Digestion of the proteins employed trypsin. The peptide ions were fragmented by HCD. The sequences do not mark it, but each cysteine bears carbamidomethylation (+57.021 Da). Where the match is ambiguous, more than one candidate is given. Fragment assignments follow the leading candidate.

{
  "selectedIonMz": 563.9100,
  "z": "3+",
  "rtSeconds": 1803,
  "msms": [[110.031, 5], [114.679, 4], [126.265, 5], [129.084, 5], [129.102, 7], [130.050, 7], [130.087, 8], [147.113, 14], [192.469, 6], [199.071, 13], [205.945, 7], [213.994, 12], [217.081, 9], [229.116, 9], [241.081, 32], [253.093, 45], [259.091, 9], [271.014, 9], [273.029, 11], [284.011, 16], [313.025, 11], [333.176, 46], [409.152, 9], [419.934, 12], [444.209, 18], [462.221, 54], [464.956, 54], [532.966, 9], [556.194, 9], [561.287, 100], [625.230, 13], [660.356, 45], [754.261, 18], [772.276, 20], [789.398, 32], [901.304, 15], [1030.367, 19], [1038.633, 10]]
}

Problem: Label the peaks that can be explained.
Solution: 129.10 is y1-H2O | 130.09 is y1-NH3 | 147.11 is y1 | 199.07 is SQ(deam)-H2O internal | 217.08 is SQ(deam) internal | 241.08 is EE-H2O internal | 253.09 is b2 | 259.09 is EE internal | 333.18 is y3 | 409.15 is b4-H2O | 444.21 is y4-H2O | 462.22 is y4 | 556.19 is b5 | 561.29 is y5 | 625.23 is b6-H2O | 660.36 is y6 | 754.26 is b7-H2O | 772.28 is b7 | 789.40 is y7 | 901.30 is b8 | 1030.37 is b9

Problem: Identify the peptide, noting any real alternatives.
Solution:
  DHSSQ(deam)SEEEVVEGEK: probable, 90%

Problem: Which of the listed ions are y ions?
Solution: y1, y3, y4, y5, y6 and y7.

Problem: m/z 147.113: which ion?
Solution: The signal at m/z 147.113 is annotated y1: the last residue (K), charge 1+.

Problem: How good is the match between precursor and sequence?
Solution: The error is +4.1 ppm relative to the theoretical m/z of 563.9077.